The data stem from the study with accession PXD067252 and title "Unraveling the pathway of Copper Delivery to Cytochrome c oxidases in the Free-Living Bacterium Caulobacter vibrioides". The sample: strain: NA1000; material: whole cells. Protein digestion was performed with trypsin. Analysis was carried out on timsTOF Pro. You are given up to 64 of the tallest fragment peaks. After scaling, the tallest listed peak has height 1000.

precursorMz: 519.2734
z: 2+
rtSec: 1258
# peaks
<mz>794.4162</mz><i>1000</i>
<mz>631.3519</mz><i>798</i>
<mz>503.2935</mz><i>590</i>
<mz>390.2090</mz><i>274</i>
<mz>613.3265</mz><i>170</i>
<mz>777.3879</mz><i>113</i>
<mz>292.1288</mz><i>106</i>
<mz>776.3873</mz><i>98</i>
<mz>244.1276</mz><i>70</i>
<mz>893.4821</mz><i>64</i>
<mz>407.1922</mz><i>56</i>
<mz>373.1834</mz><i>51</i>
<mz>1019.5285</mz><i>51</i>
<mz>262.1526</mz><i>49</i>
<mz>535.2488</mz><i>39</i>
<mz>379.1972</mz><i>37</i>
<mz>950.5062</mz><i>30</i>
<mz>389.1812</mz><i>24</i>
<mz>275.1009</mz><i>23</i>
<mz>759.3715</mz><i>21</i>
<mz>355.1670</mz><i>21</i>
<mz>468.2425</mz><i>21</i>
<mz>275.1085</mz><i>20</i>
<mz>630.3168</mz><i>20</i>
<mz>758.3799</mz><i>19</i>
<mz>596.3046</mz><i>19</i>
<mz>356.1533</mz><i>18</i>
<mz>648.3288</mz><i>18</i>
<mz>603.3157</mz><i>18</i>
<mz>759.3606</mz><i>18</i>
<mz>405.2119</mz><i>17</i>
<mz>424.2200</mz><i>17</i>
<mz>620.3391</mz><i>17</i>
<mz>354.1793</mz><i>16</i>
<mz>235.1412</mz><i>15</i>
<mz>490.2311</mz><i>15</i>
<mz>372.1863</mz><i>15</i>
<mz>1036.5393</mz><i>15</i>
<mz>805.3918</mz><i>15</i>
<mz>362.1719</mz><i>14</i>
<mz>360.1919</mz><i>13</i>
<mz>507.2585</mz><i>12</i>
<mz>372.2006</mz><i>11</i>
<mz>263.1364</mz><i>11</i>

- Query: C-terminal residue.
  The residue is arginine (R).

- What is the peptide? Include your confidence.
  SGVYQIQSR, 99%

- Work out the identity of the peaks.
  y6 = 794.4162, y5 = 631.3519, y4 = 503.2935, y3 = 390.2090, y6-NH3 = 777.3879, internal-YQ = 292.1288, b7 = 776.3873, b3 = 244.1276, y7 = 893.4821, b4 = 407.1922, y3-NH3 = 373.1834, y2 = 262.1526, b5 = 535.2488, a4 = 379.1972, y8 = 950.5062, b4-H2O = 389.1812, b7-NH3 = 759.3715, b6-H2O = 630.3168, b7-H2O = 758.3799, b6 = 648.3288, internal-YQI = 405.2119, a6 = 620.3391, a5 = 507.2585, y3-H2O = 372.2006, internal-VY = 263.1364